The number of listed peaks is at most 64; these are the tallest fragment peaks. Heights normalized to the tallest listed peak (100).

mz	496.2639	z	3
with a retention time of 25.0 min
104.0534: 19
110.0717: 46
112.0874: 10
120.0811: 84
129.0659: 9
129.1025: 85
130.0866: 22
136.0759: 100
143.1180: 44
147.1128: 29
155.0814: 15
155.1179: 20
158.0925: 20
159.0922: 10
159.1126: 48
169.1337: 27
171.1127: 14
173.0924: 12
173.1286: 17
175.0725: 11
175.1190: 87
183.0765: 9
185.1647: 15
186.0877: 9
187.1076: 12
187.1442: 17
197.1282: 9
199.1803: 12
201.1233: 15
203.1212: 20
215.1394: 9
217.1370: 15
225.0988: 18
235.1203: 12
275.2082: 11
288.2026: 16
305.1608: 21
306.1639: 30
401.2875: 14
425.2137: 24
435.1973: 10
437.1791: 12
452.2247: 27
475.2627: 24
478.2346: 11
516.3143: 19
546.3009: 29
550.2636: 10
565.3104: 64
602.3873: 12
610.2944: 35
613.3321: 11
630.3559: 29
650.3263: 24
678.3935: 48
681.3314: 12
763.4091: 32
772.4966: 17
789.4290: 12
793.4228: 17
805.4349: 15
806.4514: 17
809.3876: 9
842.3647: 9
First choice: HSSLANAQIINYR
Estimated confidence: confident, 99%
PTMs: none | Elemental formula: C64H103N21O20 | Theoretical neutral mass: 1485.7688 Da | Precursor error: +0.7 ppm | Intensity explained: 36% | Bonds covered: 8 of 12 | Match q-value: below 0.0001 | Measured neutral mass: 1485.770 Da
Annotation:
* 110.07 = imm. H
* 112.09 = imm. R-NH3
* 136.08 = imm. Y
* 158.09 = y1-NH3
* 175.12 = y1
* 225.10 = b2
* 425.21 = b4
* 435.20 = y3-NH3
* 452.22 = y3
* 565.31 = y4
* 610.29 = b6
* 678.39 = y5
* 681.33 = b7
* 789.43 = y6-NH3
* 806.45 = y6
* 809.39 = b8

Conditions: Derived from Echinococcus multilocularis. Sample details: material: metacestode vesicle tissue; method: nanoLC C18, Q Exactive, data-dependent label-free. Digestion protease: trypsin. MS2 fragmentation method: HCD.